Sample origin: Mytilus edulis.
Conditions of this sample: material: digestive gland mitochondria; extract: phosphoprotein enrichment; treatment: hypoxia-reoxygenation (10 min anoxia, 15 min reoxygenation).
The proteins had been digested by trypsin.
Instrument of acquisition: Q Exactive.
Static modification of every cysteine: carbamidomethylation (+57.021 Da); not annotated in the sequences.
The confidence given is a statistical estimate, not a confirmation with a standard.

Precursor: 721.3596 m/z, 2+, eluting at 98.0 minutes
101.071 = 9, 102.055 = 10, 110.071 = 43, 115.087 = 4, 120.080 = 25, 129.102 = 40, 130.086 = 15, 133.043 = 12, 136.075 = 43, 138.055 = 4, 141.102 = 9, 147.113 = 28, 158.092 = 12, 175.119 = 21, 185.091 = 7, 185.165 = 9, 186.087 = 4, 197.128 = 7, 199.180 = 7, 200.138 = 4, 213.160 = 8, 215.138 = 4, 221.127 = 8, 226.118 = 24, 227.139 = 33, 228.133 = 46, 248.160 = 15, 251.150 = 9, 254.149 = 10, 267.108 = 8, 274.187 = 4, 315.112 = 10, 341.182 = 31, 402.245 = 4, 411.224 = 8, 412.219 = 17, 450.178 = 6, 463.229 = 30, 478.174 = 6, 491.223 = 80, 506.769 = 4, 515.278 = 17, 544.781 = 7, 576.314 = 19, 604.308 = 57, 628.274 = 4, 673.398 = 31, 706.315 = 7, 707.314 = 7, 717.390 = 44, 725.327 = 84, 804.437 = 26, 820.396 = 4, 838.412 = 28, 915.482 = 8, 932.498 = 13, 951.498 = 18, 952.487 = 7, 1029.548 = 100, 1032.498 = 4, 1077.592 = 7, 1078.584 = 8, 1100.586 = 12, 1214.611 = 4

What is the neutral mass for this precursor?
It is 1440.705 Da, since (m/z − 1.00728) × 2 gives that value.

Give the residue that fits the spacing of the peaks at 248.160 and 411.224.
Peak-to-peak difference 163.064; matches tyrosine (Y), residue mass 163.063.

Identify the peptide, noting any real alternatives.
[Gln->pyro-Glu]-QIEHLLPGCYTK
Confidence: 0.99

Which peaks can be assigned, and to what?
101.071: imm. Q, 102.055: imm. E, 110.071: imm. H, 129.102: y1-18, 130.086: y1-17, 133.043: imm. C(cam), 136.075: imm. Y, 147.113: y1, 197.128: a2, 248.160: y2, 251.150: int. HL, 267.108: int. EH, 315.112: int. PGC, 411.224: y3, 463.229: a4, 478.174: int. PGCY, 491.223: b4, 544.781: y9(2+), 576.314: a5, 604.308: b5, 628.274: y5, 707.314: y6-18, 717.390: b6, 725.327: y6, 820.396: y7-18, 838.412: y7, 951.498: y8

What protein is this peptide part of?
SLC30A5_7 (MEDL_24828, A0A8S3RVP8), residues 292 to 303.

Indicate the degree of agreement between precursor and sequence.
Calculated m/z: 721.3608; error: -1.7 ppm.